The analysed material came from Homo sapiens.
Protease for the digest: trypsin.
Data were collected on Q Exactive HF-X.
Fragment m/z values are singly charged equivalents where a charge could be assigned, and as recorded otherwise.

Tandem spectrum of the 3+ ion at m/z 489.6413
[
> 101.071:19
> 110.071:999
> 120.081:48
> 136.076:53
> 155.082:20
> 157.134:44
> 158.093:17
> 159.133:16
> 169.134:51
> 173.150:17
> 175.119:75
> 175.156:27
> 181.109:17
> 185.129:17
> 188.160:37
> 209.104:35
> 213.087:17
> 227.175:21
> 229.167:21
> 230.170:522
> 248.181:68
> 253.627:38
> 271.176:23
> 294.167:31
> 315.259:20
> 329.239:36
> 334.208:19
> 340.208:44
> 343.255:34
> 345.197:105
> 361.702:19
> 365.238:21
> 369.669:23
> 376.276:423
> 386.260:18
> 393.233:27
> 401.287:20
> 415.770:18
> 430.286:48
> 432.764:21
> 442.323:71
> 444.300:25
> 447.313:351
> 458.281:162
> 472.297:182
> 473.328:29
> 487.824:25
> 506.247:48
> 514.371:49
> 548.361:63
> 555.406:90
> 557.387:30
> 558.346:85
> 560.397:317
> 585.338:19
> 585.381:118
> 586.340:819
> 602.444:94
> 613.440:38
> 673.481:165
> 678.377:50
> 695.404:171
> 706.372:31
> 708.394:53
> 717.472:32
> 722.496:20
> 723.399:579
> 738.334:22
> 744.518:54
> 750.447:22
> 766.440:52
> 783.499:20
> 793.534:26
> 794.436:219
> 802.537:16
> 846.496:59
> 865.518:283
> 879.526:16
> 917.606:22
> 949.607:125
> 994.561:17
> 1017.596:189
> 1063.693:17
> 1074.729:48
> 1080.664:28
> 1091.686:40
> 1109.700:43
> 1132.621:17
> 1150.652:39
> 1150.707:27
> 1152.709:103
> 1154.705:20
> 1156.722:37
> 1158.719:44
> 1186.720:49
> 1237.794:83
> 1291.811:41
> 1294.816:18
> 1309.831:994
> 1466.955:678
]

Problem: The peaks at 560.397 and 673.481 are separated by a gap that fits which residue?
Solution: Gap of 113.084 observed, consistent with residue mass 113.084 for leucine or isoleucine (L/I).

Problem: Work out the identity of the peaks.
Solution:
101.071: Imm-Q
110.071: Imm-H
157.134: int AI-CO
181.109: int HA-CO
185.129: int AI
209.104: int HA
227.175: int IL
230.170: cleaved tag
345.197: b(1)
376.276: y(1)
430.286: a(2)
447.313: y(2)
458.281: b(2)
558.346: a(3)
560.397: y(3)
586.340: b(3)
673.481: y(4)
695.404: a(4)
706.372: b(4)-NH3
723.399: b(4)
744.518: y(5)
766.440: a(5)
794.436: b(5)

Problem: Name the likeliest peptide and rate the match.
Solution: (+229.16)-DIQHAILAK(+229.16) (confidence 99%)

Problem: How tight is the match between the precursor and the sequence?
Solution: With a calculated m/z of 489.6414, the error comes to -0.1 ppm.

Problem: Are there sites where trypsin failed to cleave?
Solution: No missed sites.

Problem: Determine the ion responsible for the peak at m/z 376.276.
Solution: The peak at m/z 376.276 is the ion y(1), which here means the last residue (K), charge 1+.